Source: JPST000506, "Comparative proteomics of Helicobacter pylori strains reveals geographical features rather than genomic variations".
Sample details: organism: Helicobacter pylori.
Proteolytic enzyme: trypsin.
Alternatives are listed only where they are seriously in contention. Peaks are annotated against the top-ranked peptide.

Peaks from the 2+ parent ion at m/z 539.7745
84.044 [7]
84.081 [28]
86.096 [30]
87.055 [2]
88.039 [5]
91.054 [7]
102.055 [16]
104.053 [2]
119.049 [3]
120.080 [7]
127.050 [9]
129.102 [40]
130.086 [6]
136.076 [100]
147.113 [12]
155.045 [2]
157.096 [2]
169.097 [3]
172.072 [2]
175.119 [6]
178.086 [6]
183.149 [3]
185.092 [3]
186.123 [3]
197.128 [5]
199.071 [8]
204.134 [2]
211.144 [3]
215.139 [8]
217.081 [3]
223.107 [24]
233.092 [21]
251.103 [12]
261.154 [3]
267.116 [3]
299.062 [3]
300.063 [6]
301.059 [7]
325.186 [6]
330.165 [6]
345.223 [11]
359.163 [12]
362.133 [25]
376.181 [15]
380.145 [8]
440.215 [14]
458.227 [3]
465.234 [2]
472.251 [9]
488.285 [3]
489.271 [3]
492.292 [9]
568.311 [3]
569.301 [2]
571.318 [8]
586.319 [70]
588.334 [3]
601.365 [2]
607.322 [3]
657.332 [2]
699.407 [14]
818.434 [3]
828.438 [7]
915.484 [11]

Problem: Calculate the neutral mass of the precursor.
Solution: 1077.534 Da, which is the difference m/z − 1.00728 multiplied by 2.

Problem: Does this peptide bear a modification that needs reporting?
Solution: No, nothing to report.

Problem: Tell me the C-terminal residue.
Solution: Lysine, K.

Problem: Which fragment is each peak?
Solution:
147.113	y1 +K
376.181	y3 +ND
489.271	y4 +L
586.319	y5 +P
699.407	y6 +I
828.438	y7 +E
915.484	y8 +S
251.103	b2 +YS
380.145	b3 +E
129.102	y1-H2O
130.086	y1-NH3
568.311	y5-H2O
569.301	y5-NH3
233.092	b2-H2O
362.133	b3-H2O
223.107	a2
183.149	internal-IP-CO
199.071	internal-SE-H2O
211.144	internal-IP
217.081	internal-SE
325.186	internal-PLN
330.165	internal-SEI
440.215	internal-PLND
84.044	immonium E-H2O
84.081	immonium K-NH3
86.096	immonium L/I
87.055	immonium N
88.039	immonium D
102.055	immonium E
136.076	immonium Y

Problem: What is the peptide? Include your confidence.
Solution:
  YSEIPLNDK	very strong
Another precursor seems to contribute: RSDIVKPSELAGVGGK/3 at m/z 538.31, with y2 204.134, y3 261.154, b4 472.251, y6 488.285, b5 571.318, y7 601.365